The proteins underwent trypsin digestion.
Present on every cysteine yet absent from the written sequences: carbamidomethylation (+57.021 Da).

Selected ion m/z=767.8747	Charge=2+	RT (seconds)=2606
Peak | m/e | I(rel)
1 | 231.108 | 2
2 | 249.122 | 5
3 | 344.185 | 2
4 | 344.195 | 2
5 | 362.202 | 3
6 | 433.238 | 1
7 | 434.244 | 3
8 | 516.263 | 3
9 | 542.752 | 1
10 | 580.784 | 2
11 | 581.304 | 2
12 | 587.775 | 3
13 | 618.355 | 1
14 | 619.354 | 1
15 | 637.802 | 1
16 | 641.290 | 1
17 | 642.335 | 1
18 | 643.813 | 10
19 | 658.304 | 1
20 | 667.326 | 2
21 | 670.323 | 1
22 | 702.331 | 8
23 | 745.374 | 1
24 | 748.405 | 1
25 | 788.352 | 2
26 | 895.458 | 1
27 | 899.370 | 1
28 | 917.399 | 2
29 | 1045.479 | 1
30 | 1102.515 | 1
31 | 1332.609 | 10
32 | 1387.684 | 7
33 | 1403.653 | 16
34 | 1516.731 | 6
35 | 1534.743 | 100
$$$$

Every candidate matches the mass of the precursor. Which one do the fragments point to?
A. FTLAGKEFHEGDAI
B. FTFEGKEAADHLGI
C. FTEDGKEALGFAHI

Answer: A

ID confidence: confident, 99%
Peak annotations: 1534.743 is precursor, 1403.653 is b13, 1332.609 is b12, 643.813 is y12 2+, 702.331 is b13 2+, 1387.684 is y13, 249.122 is b2, 516.263 is b9 2+, 362.202 is b3, 344.195 is b3-H2O, 580.784 is b10 2+, 917.399 is y8, 788.352 is y7, 231.108 is b2-H2O, 542.752 is y10-H2O 2+, 641.290 is y6, 1102.515 is y10, 618.355 is b6, 433.238 is b4, 899.370 is y8-H2O, 658.304 is b12-NH3 2+, 1045.479 is y9